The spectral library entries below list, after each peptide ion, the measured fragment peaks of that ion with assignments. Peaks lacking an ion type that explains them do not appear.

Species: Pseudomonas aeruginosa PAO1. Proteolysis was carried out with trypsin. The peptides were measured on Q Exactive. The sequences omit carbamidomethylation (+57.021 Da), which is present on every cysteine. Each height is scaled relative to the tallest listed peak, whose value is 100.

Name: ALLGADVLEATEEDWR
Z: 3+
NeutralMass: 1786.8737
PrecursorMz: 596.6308
mass: [1148.5228, 1130.5039, 1035.4303, 1017.4196, 906.4007, 888.3864, 835.3568, 734.3112, 716.2941, 640.3638, 605.2693, 541.2944, 476.2229, 418.1770, 361.1968, 357.1737, 344.1656, 343.1600, 298.2122, 244.0921, 243.1329, 231.0966, 215.1012, 213.1594, 203.1017, 187.1071, 185.1637, 185.1280, 175.1186, 171.1124, 159.0908, 157.1330]
ab: [9, 11, 22, 21, 25, 4, 26, 24, 4, 10, 23, 5, 12, 3, 100, 21, 10, 5, 4, 16, 5, 3, 4, 6, 6, 4, 3, 34, 19, 2, 5, 47]
assignment: ["y9", "y9-18", "y8", "y8-18", "y7", "y7-18", "y6", "y5", "y5-18", "b7", "y4", "b6", "y3", "y6^2", "y2", "int LGAD", "y2-17", "int GADV", "b3", "int GAD", "int LE", "int TE", "int DV", "int VL", "int TE-28", "int DV-28", "int VL-28", "b2", "y1", "int LG", "imm(W)", "a2"]
Estimated confidence: firm, 99%

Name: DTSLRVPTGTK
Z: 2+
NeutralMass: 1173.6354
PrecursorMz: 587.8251
mass: [1029.5465, 1028.5430, 1000.5446, 958.5776, 927.4984, 672.3737, 644.3745, 578.8200, 573.3007, 530.3094, 503.2829, 305.1815, 230.1493, 217.0811, 199.0718, 189.0866]
ab: [32, 26, 61, 29, 31, 24, 30, 82, 40, 100, 28, 37, 20, 17, 18, 19]
assignment: ["b10+i", "b10", "a10", "y9", "b9", "b6", "a6", "prec-18^2", "b5", "y10^2", "y5", "y3", "y2-18", "b2", "b2-18", "a2"]
Estimated confidence: firm, 99%

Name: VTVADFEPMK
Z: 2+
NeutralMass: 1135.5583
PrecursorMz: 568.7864
mass: [1037.4950, 936.4503, 837.3796, 766.3452, 651.3100, 504.2465, 486.2383, 375.2052, 286.1383, 282.1806, 278.1521, 277.1176, 249.1233, 229.0994, 201.1227, 201.1060, 187.0707, 183.1123, 173.1285, 171.1124, 159.0772]
ab: [10, 22, 44, 13, 19, 5, 5, 81, 3, 12, 10, 2, 17, 8, 100, 8, 5, 29, 48, 5, 2]
assignment: ["y9", "y8", "y7", "y6", "y5", "y4", "y4-18", "y3", "int VAD", "b3-18", "y2", "int FE", "int FE-28", "int PM", "b2", "int PM-28", "int AD", "b2-18", "a2", "int VA", "int AD-28"]
Estimated confidence: firm, 99%

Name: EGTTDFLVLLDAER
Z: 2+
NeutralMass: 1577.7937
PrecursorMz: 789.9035
mass: [1291.6761, 1190.6459, 1075.6100, 928.5407, 815.4589, 746.3328, 716.3900, 633.2517, 603.3076, 490.2258, 486.1825, 473.1999, 375.1965, 371.1550, 364.1503, 318.1280, 304.1610, 300.1190, 270.1087, 263.1009, 261.1593, 235.1079, 233.1646, 187.0713, 175.1185, 169.0605]
ab: [23, 28, 43, 64, 100, 6, 87, 12, 39, 32, 25, 4, 46, 4, 10, 3, 4, 3, 11, 3, 5, 3, 4, 11, 29, 10]
assignment: ["y11", "y10", "y9", "y8", "y7", "b7-18", "y6", "b6-18", "y5", "y4", "b5-18", "y4-17", "y3", "b4-18", "int TDF", "int TTD", "y2", "int TTD-18", "b3-18", "int DF", "int FL", "int DF-28", "int FL-28", "b2", "y1", "b2-18"]
Estimated confidence: firm, 99%

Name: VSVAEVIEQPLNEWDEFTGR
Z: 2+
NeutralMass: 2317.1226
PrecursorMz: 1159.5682
mass: [1733.8201, 1621.7261, 1620.7262, 1603.7146, 1602.6965, 1492.6742, 1491.6768, 1474.6656, 1363.6255, 1346.6191, 1153.4932, 1039.4459, 910.4103, 724.3195, 698.4076, 609.3002, 585.3224, 567.3125, 486.2538, 480.2593, 468.2440, 458.2619, 413.2401, 399.2222, 387.1872, 371.1920, 357.2145, 333.1887, 300.1543, 286.1766, 268.1659, 258.1437, 258.1081, 243.1324, 240.1349, 232.1397, 229.1188, 213.1599, 201.0874, 187.1073, 175.1190, 171.1127]
ab: [36, 37, 30, 8, 4, 20, 18, 16, 100, 8, 7, 9, 13, 4, 5, 20, 16, 17, 25, 9, 40, 3, 5, 5, 15, 3, 4, 4, 26, 3, 11, 3, 3, 3, 5, 3, 3, 2, 12, 7, 3, 2]
assignment: ["y14", "y13+i", "y13", "y13-17", "y13-18", "y12+i", "y12", "y12-17", "y11", "y11-17", "y9", "y8", "y7", "y6", "b7", "y5", "b6", "b6-18", "b5", "y4", "b5-18", "a5", "int AEVI", "int VAEV", "int SVAE", "int IEQ", "b4", "y3", "int VAE", "b3", "b3-18", "int SVA", "int EQ", "int IE", "int SVA-18", "y2", "int EV", "int VI", "int AE", "b2", "y1", "int VA"]
Estimated confidence: firm, 99%